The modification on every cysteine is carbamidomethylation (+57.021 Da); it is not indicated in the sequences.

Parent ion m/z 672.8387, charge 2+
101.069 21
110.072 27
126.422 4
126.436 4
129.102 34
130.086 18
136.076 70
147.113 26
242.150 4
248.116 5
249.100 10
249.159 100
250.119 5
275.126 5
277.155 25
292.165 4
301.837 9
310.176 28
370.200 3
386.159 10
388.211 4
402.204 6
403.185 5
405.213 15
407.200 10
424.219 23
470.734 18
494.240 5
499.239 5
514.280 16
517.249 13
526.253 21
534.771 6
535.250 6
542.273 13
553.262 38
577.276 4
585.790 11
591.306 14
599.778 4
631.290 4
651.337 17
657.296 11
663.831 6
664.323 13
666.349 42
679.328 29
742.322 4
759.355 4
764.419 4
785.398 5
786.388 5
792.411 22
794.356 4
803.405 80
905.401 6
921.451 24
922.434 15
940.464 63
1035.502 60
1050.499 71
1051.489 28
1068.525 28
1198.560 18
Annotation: immonium H at 110.072 | y1-H2O at 129.102 | y1-NH3 at 130.086 | immonium Y at 136.076 | y1 at 147.113 | int(IQ) at 242.150 | a2 at 249.159 | int(HH) at 275.126 | b2 at 277.155 | y2-H2O at 292.165 | y2 at 310.176 | int(HHI) at 388.211 | y6++ at 402.204 | int(QHH) at 403.185 | b3 at 405.213 | y3 at 424.219 | y7++ at 470.734 | a4 at 514.280 | int(HHIE) at 517.249 | y8-NH3++ at 526.253 | y8++ at 534.771 | y4-H2O at 535.250 | b4 at 542.273 | y4 at 553.262 | y9++ at 591.306 | b9++ at 599.778 | a5 at 651.337 | prec-H2O++ at 663.831 | prec-NH3++ at 664.323 | y5 at 666.349 | b5 at 679.328 | a6 at 764.419 | y6-H2O at 785.398 | y6-NH3 at 786.388 | b6 at 792.411 | y6 at 803.405 | b7 at 921.451 | y7 at 940.464 | b8 at 1035.502 | y8-NH3 at 1051.489 | y8 at 1068.525 | b9 at 1198.560
Proposed sequence: YIQHHIENYK, probability 99%
PTMs: none | Calculated monoisotopic mass: 1343.6622 Da | Error: +0.5 ppm | Share of listed intensity explained: 81% | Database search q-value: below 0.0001 | Organism: Sordaria macrospora | Neutral mass: 1343.663 Da

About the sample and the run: The sample material stems from Sordaria macrospora. Proteolysis: trypsin.